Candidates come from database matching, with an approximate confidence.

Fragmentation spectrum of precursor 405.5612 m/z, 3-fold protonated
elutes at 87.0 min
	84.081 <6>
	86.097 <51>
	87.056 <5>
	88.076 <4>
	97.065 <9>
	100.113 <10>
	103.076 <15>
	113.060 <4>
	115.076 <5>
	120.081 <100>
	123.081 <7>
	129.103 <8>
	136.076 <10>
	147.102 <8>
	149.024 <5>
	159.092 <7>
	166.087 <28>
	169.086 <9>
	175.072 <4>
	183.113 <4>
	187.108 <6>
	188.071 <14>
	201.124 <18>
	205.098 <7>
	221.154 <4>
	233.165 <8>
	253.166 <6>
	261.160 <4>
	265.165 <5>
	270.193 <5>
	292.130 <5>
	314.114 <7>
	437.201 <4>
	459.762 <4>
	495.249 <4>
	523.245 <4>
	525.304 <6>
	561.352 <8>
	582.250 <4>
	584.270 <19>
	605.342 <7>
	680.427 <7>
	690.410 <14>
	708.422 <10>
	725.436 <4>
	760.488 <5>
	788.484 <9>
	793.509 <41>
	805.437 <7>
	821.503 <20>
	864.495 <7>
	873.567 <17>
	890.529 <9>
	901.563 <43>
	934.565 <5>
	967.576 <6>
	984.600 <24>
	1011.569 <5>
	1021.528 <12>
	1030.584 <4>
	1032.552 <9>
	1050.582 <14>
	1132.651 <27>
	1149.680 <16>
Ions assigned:
- imm K-17, 84.081
- imm L/I, 86.097
- imm N, 87.056
- imm F, 120.081
- imm Y, 136.076
- y1, 166.087
- b2-17, 253.166
- b2, 270.193
- b7-17(2+), 459.762
- b8(2+), 525.304
- b4, 561.352
- a5, 680.427
- b5-18, 690.410
- b5, 708.422
- a6, 793.509
- b6, 821.503
Peptide matches:
- LRYKFLNNF (prob. 99%)
Molecular formula: C59H87N15O13
Theoretical neutral mass: 1213.6608 Da
Precursor error: +0.8 ppm
Intensity explained: 42%
Cleavages seen: 5 of 8
Taxon: Homo sapiens

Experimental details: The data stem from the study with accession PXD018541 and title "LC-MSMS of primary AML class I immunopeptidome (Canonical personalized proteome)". The biological material was derived from Homo sapiens. Experimental condition: material: xenograft tumor from NSG mouse; clinical group: acute myeloid leukemia; extract: MHC class I peptides. Take into account that no protease digestion was applied to these peptides. The experiment used Q Exactive HF as its mass spectrometer.